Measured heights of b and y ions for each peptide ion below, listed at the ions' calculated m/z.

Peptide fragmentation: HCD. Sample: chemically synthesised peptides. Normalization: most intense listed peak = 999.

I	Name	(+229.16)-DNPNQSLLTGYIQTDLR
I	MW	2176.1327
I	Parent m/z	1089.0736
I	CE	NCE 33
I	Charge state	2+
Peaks
- 175.119; 200 "y1"
- 288.203; 999 "y2"
- 345.197; 428 "b1"
- 403.230; 57 "y3"
- 459.240; 385 "b2"
- 504.278; 29 "y4"
- 556.293; 86 "b3"
- 632.336; 71 "y5"
- 670.336; 128 "b4"
- 745.420; 71 "y6"
- 798.394; 128 "b5"
- 811.431; 43 "y14^2"
- 885.426; 114 "b6"
- 908.484; 29 "y7"
- 965.505; 128 "y8"
- 998.510; 128 "b7"
- 1066.553; 157 "y9"
- 1111.594; 114 "b8"
- 1179.637; 100 "y10"
- 1212.642; 43 "b9"
- 1269.664; 43 "b10"
- 1292.721; 29 "y11"
- 1379.753; 86 "y12"
- 1432.727; 57 "b11"
- 1507.812; 29 "y13"
- 1832.950; 29 "y16"
//

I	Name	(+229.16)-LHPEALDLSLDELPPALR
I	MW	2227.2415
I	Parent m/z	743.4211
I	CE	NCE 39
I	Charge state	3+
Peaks
- 175.119; 110 "y1"
- 228.650; 20 "y4^2"
- 240.660; 20 "b2^2"
- 277.176; 70 "y5^2"
- 288.203; 20 "y2"
- 289.187; 20 "b3^2"
- 343.254; 180 "b1"
- 353.708; 490 "b4^2"
- 359.240; 20 "y3"
- 389.226; 619 "b5^2"
- 445.768; 130 "b6^2"
- 456.293; 130 "y4"
- 480.313; 719 "b2"
- 503.282; 999 "b7^2"
- 553.346; 719 "y5"
- 559.824; 70 "b8^2"
- 603.340; 60 "b9^2"
- 666.430; 160 "y6"
- 706.409; 70 "b4"
- 717.396; 40 "b11^2"
- 777.446; 90 "b5"
- 795.472; 140 "y7"
- 890.530; 30 "b6"
- 910.499; 180 "y8"
- 1005.557; 90 "b7"
- 1023.583; 70 "y9"
- 1110.615; 100 "y10"
- 1118.641; 20 "b8"
- 1205.673; 10 "b9"
- 1223.699; 30 "y11"
- 1338.726; 20 "y12"
//

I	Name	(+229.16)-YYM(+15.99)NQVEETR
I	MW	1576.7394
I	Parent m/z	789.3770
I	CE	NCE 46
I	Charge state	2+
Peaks
- 175.119; 889 "y1"
- 276.167; 999 "y2"
- 393.234; 949 "b1"
- 405.209; 280 "y3"
- 534.252; 90 "y4"
- 556.297; 629 "b2"
- 633.320; 80 "y5"
- 703.332; 70 "b3"
- 761.379; 80 "y6"
- 817.375; 40 "b4"
- 875.422; 130 "y7"
- 945.434; 20 "b5"
//

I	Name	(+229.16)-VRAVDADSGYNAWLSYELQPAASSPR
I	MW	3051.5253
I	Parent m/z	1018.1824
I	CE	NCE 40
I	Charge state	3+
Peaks
- 175.119; 70 "y1"
- 272.172; 140 "y2"
- 329.239; 40 "b1"
- 359.204; 40 "y3"
- 385.740; 220 "b5^2"
- 421.258; 20 "b6^2"
- 446.236; 60 "y4"
- 478.772; 380 "b7^2"
- 485.340; 30 "b2"
- 517.273; 80 "y5"
- 522.288; 60 "b8^2"
- 550.799; 230 "b9^2"
- 556.377; 10 "b3"
- 588.310; 70 "y6"
- 632.330; 310 "b10^2"
- 655.445; 20 "b4"
- 685.363; 569 "y7"
- 689.352; 999 "b11^2"
- 724.870; 440 "b12^2"
- 770.472; 300 "b5"
- 813.421; 160 "y8"
- 817.910; 80 "b13^2"
- 841.509; 40 "b6"
- 874.452; 30 "b14^2"
- 917.968; 20 "b15^2"
- 926.505; 260 "y9"
- 956.536; 280 "b7"
- 1043.568; 40 "b8"
- 1055.548; 190 "y10"
- 1100.590; 210 "b9"
- 1218.611; 200 "y11"
- 1263.653; 100 "b10"
- 1305.643; 400 "y12"
- 1377.696; 100 "b11"
- 1418.727; 200 "y13"
- 1448.733; 120 "b12"
- 1604.807; 50 "y14"
- 1634.812; 10 "b13"
- 1675.844; 20 "y15"
//

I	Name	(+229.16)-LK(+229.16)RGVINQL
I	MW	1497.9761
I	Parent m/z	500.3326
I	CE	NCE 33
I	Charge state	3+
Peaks
- 132.102; 264 "y1"
- 260.160; 75 "y2"
- 343.254; 19 "b1"
- 350.760; 38 "b2^2"
- 374.203; 38 "y3"
- 428.810; 75 "b3^2"
- 506.855; 207 "b5^2"
- 563.397; 264 "b6^2"
- 578.872; 19 "y8^2"
- 620.419; 999 "b7^2"
- 684.448; 434 "b8^2"
//

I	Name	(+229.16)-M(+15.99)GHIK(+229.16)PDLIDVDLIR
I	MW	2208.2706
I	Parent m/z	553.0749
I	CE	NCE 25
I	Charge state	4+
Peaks
- 286.147; 166 "b3^2"
- 342.689; 166 "b4^2"
- 347.881; 749 "b5^3"
- 401.287; 166 "y3"
- 418.574; 833 "b7^3"
- 456.269; 833 "b8^3"
- 493.963; 666 "b9^3"
- 516.314; 416 "y4"
- 521.318; 916 "b5^2"
- 532.306; 666 "b10^3"
- 565.329; 166 "b11^3"
- 571.286; 166 "b3"
- 584.832; 500 "y10^2"
- 603.671; 250 "b12^3"
- 615.382; 333 "y5"
- 627.357; 83 "b7^2"
- 683.899; 250 "b8^2"
- 730.409; 999 "y6"
- 740.442; 83 "b9^2"
- 763.461; 250 "y11^2"
- 797.955; 166 "b10^2"
- 820.003; 83 "y12^2"
- 843.493; 250 "y7"
- 956.578; 250 "y8"
- 1168.657; 250 "y10"
//

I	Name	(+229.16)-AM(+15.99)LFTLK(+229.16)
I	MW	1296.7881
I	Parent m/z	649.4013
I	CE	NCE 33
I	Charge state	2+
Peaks
- 301.207; 999 "b1"
- 376.276; 959 "y1"
- 448.243; 270 "b2"
- 489.360; 470 "y2"
- 561.327; 160 "b3"
- 590.407; 460 "y3"
- 708.395; 80 "b4"
- 737.476; 270 "y4"
- 809.443; 50 "b5"
- 850.560; 130 "y5"
- 922.527; 50 "b6"
- 997.595; 40 "y6"
//

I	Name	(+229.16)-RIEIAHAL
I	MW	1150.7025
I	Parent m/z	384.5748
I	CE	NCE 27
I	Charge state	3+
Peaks
- 132.102; 200 "y1"
- 193.639; 10 "b1^2"
- 203.139; 190 "y2"
- 314.703; 70 "b3^2"
- 340.198; 10 "y3"
- 371.245; 60 "b4^2"
- 406.763; 799 "b5^2"
- 411.235; 10 "y4"
- 475.293; 999 "b6^2"
- 510.811; 130 "b7^2"
- 628.398; 10 "b3"
- 741.482; 10 "b4"
- 812.519; 110 "b5"
//

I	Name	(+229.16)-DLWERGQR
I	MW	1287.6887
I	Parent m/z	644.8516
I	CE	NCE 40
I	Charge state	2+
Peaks
- 175.119; 999 "y1"
- 258.654; 50 "y4^2"
- 303.178; 60 "y2"
- 345.197; 809 "b1"
- 360.199; 320 "y3"
- 458.281; 430 "b2"
- 465.256; 80 "b5^2"
- 472.757; 569 "y7^2"
- 493.766; 60 "b6^2"
- 516.300; 100 "y4"
- 557.796; 150 "b7^2"
- 644.361; 689 "b3"
- 645.343; 699 "y5"
- 773.403; 350 "b4"
- 831.422; 40 "y6"
- 929.504; 50 "b5"
- 944.506; 160 "y7"
- 986.526; 80 "b6"
//

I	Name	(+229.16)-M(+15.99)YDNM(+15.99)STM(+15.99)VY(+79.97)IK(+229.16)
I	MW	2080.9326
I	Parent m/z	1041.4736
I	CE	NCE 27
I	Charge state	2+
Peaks
- 376.276; 999 "y1"
- 377.206; 220 "b1"
- 489.360; 200 "y2"
- 540.269; 120 "b2"
- 655.296; 839 "b3"
- 732.389; 290 "y3"
- 769.339; 120 "b4"
- 831.458; 160 "y4"
- 853.374; 50 "y11^2"
- 916.374; 90 "b5"
- 1003.406; 100 "b6"
- 1079.541; 100 "y6"
- 1104.454; 80 "b7"
- 1166.573; 190 "y7"
- 1251.489; 80 "b8"
- 1350.558; 100 "b9"
- 1427.651; 320 "y9"
- 1542.678; 70 "y10"
- 1593.587; 50 "b10"
- 1705.742; 50 "y11"
- 1706.672; 160 "b11"
//